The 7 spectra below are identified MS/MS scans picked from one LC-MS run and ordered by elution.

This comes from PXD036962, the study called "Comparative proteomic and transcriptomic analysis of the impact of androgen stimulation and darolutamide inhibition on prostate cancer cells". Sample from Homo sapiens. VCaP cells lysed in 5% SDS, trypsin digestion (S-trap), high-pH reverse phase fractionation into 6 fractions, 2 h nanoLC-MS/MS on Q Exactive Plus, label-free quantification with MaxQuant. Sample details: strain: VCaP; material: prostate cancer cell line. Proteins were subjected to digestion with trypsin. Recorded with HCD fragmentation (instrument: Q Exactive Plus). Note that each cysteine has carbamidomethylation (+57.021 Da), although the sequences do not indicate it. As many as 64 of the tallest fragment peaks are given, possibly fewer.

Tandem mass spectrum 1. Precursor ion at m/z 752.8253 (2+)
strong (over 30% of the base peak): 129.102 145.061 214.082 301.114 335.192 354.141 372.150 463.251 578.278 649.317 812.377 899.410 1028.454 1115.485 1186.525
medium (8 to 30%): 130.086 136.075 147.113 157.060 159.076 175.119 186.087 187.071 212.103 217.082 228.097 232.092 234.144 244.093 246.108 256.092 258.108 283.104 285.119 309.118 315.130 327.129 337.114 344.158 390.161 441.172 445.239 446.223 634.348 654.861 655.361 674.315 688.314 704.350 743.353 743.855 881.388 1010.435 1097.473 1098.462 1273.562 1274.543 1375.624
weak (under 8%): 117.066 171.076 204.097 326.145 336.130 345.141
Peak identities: y1 +K at 147.113; y2 +S at 234.144; y3 +T at 335.192; y4 +Q at 463.251; y5 +D at 578.278; y6 +A at 649.317; y7 +Y at 812.377; y8 +S at 899.410; y9 +E at 1028.454; y10 +S at 1115.485; y11 +A at 1186.525; y12 +S at 1273.562; b2 +SG at 145.061; b3 +S at 232.092; b5 +SA at 390.161; y1-H2O at 129.102; y1-NH3 at 130.086; y4-H2O at 445.239; y4-NH3 at 446.223; y9-H2O at 1010.435; y10-H2O at 1097.473; y10-NH3 at 1098.462; b3-H2O at 214.082; b4-H2O at 301.114; b5-H2O at 372.150; a2 at 117.066; a3 at 204.097; internal SA at 159.076; internal AD at 187.071; internal SE at 217.082; internal SSA-H2O at 228.097; internal DQ at 244.093; internal SSA at 246.108; internal ADQ at 315.130; internal DQT-H2O at 327.129; internal DQT at 345.141; imm Y at 136.075
Match: SGSSASESYADQTSK (confidence 0.99)
Molecular formula: C59H93N17O29
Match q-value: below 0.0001
Protein: Isoform 2 of YTH domain-containing protein 1 (YTHDC1, Q96MU7-2)
Protein's organism: Homo sapiens

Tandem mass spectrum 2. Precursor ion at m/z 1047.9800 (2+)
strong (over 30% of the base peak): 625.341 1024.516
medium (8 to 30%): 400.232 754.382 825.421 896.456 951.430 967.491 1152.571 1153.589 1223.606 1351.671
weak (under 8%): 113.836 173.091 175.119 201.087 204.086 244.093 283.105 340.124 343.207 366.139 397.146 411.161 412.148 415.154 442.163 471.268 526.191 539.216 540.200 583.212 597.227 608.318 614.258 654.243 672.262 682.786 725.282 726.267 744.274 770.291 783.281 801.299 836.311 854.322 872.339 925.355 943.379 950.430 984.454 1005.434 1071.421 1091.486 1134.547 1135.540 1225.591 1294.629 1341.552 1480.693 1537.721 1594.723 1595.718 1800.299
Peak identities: y1 +R at 175.119; y3 +PA at 343.207; y4 +G at 400.232; y5 +A at 471.268; y7 +PG at 625.341; y8 +E at 754.382; y9 +A at 825.421; y10 +A at 896.456; y11 +A at 967.491; y12 +G at 1024.516; y13 +Q at 1152.571; y14 +A at 1223.606; y15 +A at 1294.629; y16 +G at 1351.671; y17 +E at 1480.693; y18 +G at 1537.721; b2 +AE at 201.087; b9 at 744.274; b10 +G at 801.299; b11 +A at 872.339; b12 +A at 943.379; b13 +Q at 1071.421; b17 at 1341.552; y7-NH3 at 608.318; y13-H2O at 1134.547; y13-NH3 at 1135.540; b7-H2O at 540.200; b8-H2O at 597.227; b9-H2O at 726.267; b10-H2O at 783.281; b11-H2O at 854.322; b12-H2O at 925.355; a2 at 173.091; internal EGG at 244.093
Match: AEEGGGGGEGAAQGAAAEPGAGPAR (confidence 0.99)
Molecular formula: C83H131N29O35
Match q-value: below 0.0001
Protein: TBC1 domain family member 2B (TBC1D2B, Q9UPU7)
Protein's organism: Homo sapiens

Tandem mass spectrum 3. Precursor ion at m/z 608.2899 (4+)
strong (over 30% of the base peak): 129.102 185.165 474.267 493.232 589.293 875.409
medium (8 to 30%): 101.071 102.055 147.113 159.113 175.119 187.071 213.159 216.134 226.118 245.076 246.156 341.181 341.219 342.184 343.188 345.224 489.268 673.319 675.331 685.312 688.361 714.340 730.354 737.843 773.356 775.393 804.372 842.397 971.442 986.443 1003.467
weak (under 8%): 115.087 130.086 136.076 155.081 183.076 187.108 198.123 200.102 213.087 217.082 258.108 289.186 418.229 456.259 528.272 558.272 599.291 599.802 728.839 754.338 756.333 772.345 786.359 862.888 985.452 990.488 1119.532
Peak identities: y1 +R at 175.119; y2 +A at 246.156; y3 +V at 345.224; y4 +E at 474.267; y5 +D at 589.293; y6 +V at 688.361; y7 +S at 775.393; y10 +SGA at 990.488; y11 +E at 1119.532; y14^2 +PDK at 730.354; b2 +SK at 216.134; b6 at 528.272; b8 +GE at 714.340; b9 +Q at 842.397; b10 +E at 971.442; y4-H2O at 456.259; y13-NH3^2 at 673.319; y15-NH3^2 at 786.359; b2-H2O at 198.123; b18-H2O^2 at 862.888; internal AGE at 258.108; internal PDK at 341.181; imm Q at 101.071; imm E at 102.055
Match: SKGPSAGEQEPDKESGASVDEVAR (confidence 0.98)
Molecular formula: C98H160N30O42
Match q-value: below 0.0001
Protein: Isoform 2 of Methionine aminopeptidase 2 (METAP2, P50579-2)
Protein's organism: Homo sapiens
Probably mixed in: IVQAEGEAEAAK (2+), giving y1 at 147.113; b2 at 213.159; y3 at 289.186; b3 at 341.219; y4 at 418.229; y5 at 489.268; y7 at 675.331; y8 at 804.372; y9 at 875.409; y10 at 1003.467

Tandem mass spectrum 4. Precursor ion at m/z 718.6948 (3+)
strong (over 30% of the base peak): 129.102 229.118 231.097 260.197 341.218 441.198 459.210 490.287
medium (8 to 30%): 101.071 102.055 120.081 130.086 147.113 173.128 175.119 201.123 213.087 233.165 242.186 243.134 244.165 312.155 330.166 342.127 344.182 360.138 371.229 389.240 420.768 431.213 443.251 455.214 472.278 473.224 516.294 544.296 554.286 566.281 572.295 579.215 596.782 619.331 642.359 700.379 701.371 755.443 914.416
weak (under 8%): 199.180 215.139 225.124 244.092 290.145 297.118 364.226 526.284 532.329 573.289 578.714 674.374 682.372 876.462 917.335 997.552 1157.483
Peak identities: y1 +K at 147.113; y2 +P at 244.165; y3 +P at 341.218; y8 at 914.416; b5 at 642.359; b6 +I at 755.443; b8 +LE at 997.552; y1-H2O at 129.102; y1-NH3 at 130.086; b8-H2O^2 at 490.287; imm Q at 101.071; imm E at 102.055
Match: RLKEDILENEDEQNSPPK (confidence 0.90)
Molecular formula: C90H148N26O35
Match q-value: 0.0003
Protein: Sister chromatid cohesion protein PDS5 homolog B (PDS5B, Q9NTI5)
Protein's organism: Homo sapiens

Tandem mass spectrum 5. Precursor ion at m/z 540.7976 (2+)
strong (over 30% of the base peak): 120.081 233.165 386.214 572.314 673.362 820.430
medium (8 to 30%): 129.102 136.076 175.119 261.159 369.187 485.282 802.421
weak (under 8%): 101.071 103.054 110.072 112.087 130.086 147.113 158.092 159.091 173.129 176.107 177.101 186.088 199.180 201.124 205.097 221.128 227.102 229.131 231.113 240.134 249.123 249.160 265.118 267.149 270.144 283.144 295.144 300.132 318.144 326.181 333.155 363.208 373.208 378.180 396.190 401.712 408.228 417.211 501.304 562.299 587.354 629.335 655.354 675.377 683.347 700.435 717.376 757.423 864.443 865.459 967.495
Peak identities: y1 +R at 175.119; y4 +PGG at 386.214; y5 +V at 485.282; y6 +S at 572.314; y7 +T at 673.362; y8 +F at 820.430; y9 +F at 967.495; b2 +LF at 261.159; b3 +F at 408.228; y1-NH3 at 158.092; y4-NH3 at 369.187; y7-H2O at 655.354; y8-H2O at 802.421; y8-H2O^2 at 401.712; a2 at 233.165; internal FT-CO at 221.128; internal FT-H2O at 231.113; internal FT at 249.123; internal FF-CO at 267.149; internal FF at 295.144; internal FFT-H2O at 378.180; internal FFT at 396.190; imm R-NH3 at 112.087; imm F at 120.081
Match: LFFTSVPGGR (confidence 0.99)
Molecular formula: C51H77N13O13
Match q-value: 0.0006
Protein: Protein CUSTOS (CUSTOS, Q96C57)
Protein's organism: Homo sapiens
Probably mixed in: FYQGFLFSEKPEK (3+), giving y1 at 147.113; y3 at 373.208; y4 at 501.304; y6 at 717.376; y7 at 864.443

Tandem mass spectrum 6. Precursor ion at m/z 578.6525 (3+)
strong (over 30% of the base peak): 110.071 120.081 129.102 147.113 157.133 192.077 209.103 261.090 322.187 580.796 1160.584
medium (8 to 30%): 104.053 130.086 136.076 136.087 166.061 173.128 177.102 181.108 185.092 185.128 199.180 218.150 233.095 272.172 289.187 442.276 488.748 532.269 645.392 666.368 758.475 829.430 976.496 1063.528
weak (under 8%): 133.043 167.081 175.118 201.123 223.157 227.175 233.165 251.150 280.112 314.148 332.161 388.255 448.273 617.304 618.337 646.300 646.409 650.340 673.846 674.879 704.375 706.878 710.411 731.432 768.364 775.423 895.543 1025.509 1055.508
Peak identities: y1 +K at 147.113; y2 +A at 218.150; y3 +A at 289.187; y4 +V at 388.255; y7 +SGL at 645.392; y8 +I at 758.475; y9^2 +H at 448.273; y13^2 at 650.340; y14^2 +L at 706.878; b2 +AH at 209.103; b3 +L at 322.187; b7 at 768.364; b12^2 at 617.304; b13^2 +L at 673.846; y1-H2O at 129.102; y1-NH3 at 130.086; y2-NH3 at 201.123; y13-CH4SO^2 at 618.337; y14-CH4SO^2 at 674.879; b7-CH4SO at 704.375; a2 at 181.108; imm M at 104.053; imm H at 110.071
Match: AHLLADM(+15.99)AHISGLVAAK (confidence 0.99)
Molecular formula: C76H128N22O22S
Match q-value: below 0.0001
Protein: Serine hydroxymethyltransferase, mitochondrial (SHMT2, P34897)
Protein's organism: Homo sapiens

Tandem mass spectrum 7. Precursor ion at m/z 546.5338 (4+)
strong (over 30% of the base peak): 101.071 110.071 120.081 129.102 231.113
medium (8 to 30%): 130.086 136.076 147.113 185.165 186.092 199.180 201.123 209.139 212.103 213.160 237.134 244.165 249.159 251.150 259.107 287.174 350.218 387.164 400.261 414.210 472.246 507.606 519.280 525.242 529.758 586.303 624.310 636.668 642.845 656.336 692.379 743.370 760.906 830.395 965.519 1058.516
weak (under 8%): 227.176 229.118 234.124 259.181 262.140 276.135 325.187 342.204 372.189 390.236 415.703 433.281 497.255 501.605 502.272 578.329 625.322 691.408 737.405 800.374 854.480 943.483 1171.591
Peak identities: y1 +K at 147.113; y2 +D at 262.140; y3 +K at 390.236; y4 +E at 519.280; y5 +H at 656.336; y6 +S at 743.370; y6^2 at 372.189; y7 +S at 830.395; y7^2 at 415.703; y8 +L at 943.483; y8^2 at 472.246; y9 +D at 1058.516; y9^2 at 529.758; y10 +L at 1171.591; y10^2 at 586.303; y11^2 +L at 642.845; y12^2 +V at 692.379; y13^2 +H at 760.906; y13^3 at 507.606; b2 +(-17.03)-QF at 259.107; b3 +Q at 387.164; b6 +YLH at 800.374; y1-H2O at 129.102; y1-NH3 at 130.086; a2 at 231.113; internal VL-CO at 185.165; internal LL-CO at 199.180; internal LS at 201.123; internal HV-CO at 209.139; internal VL at 213.160; internal LL at 227.176; internal LD at 229.118; internal HV at 237.134; internal LH at 251.150; internal FQ at 276.135; internal LLD at 342.204; internal LHV at 350.218; internal YLH at 414.210; imm Q at 101.071; imm H at 110.071; imm F at 120.081; imm Y at 136.076
Match: (-17.03)-QFQYLHVLLDLSSHEKDK (confidence 0.99)
Molecular formula: C100H151N25O30
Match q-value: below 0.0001
Protein: Symplekin (SYMPK, Q92797)
Protein's organism: Homo sapiens